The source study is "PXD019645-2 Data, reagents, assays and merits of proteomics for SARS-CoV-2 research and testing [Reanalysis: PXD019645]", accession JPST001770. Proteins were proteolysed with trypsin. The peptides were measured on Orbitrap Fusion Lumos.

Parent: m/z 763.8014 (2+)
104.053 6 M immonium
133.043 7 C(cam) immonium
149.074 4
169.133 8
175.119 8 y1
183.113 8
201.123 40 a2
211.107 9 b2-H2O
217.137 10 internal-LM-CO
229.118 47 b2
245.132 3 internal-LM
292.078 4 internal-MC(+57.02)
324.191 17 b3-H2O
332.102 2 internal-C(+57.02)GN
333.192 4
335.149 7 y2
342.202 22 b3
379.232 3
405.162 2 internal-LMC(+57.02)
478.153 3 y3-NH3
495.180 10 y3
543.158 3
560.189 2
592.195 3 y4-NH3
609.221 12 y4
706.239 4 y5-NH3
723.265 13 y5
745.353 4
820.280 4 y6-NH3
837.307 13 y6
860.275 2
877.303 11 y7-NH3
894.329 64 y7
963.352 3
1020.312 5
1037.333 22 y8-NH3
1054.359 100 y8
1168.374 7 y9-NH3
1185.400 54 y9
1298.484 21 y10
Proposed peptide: EVLMC(+57.02)GNNNC(+57.02)C(+57.02)R
Chance of being right: 99%
Lower-ranked matches: -
Bonds covered: 10 of 11 | Precursor neutral mass: 1525.588 Da